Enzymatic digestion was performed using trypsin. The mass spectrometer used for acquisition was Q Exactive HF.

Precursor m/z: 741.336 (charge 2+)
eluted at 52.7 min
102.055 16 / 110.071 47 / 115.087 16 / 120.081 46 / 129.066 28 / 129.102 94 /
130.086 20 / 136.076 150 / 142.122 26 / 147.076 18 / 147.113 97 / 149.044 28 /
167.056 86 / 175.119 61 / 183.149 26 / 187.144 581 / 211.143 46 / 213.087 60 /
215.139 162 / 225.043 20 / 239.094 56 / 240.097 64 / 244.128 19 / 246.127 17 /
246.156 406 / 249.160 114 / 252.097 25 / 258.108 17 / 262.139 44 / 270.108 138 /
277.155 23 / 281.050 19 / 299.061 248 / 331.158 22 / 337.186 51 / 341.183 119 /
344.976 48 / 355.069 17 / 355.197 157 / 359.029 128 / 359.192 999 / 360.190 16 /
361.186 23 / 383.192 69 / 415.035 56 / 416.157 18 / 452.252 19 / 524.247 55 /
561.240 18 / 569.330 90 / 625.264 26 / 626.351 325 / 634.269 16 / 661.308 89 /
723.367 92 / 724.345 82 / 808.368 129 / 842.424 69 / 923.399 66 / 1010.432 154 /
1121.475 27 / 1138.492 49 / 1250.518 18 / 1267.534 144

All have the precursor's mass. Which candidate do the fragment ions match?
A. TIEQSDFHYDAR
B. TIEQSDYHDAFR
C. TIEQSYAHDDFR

Pick A, TIEQSDFHYDAR.

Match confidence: 99%
Explained peaks:
imm. E	102.055
imm. H	110.071
imm. F	120.081
imm. Y	136.076
y1	175.119
a2	187.144
b2	215.139
y2	246.156
y3	361.186
internal-HYD	416.157
y4	524.247
y10-H2O²⁺	625.264
y10²⁺	634.269
y5	661.308
y6	808.368
y7	923.399
y8	1010.432
y9	1138.492
y10-NH3	1250.518
y10	1267.534